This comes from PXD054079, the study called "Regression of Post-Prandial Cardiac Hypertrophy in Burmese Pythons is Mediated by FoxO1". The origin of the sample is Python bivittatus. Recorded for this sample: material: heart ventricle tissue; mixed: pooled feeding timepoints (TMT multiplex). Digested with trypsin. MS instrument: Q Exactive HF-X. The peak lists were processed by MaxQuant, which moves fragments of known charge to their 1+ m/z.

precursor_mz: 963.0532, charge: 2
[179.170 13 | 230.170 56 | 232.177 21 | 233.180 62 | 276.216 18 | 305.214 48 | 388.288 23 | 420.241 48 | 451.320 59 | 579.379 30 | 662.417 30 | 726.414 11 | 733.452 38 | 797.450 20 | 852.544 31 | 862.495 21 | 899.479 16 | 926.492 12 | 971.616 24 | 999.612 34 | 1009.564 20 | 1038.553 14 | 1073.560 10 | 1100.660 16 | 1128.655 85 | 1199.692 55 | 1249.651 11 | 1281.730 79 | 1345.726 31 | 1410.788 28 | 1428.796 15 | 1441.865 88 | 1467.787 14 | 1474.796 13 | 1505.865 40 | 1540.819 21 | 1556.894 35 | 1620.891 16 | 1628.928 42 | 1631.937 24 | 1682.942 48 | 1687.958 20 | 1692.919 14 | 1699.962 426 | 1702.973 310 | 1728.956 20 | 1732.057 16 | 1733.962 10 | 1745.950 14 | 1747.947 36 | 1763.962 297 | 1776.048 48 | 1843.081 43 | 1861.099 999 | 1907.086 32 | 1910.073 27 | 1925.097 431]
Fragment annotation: y1 451.320; y2 579.379; y3 726.414; y4 797.450; y5 926.492; y6 1073.560; y7 1505.865; b1 420.241; b2 852.544; b3 999.612; b4 1128.655; b5 1199.692; b7 1474.796; y3-CH4SO 662.417; y4-CH4SO 733.452; y5-CH4SO 862.495; y6-CH4SO 1009.564; y7-CH4SO 1441.865; b7-CH4SO 1410.788; a3 971.616; a4 1100.660; precursor 1925.097; whole tag 305.214
Top hit: (+304.21)-DK(+304.21)FEAM(+15.99)QK(+304.21)
Chance of being right: 90%
Mods: a TMTpro tag on the N-terminus, a TMTpro tag on K2, oxidation on M6 and a TMTpro tag on K8; Formula: C67[13C]21H144N14[15N]6O24S; Calculated monoisotopic mass: 1924.0910 Da; Intensity explained: 29%; Protein: Nexilin (NEXN, A0A9F2NHB9); Residues: 33-40; Taxon: Python bivittatus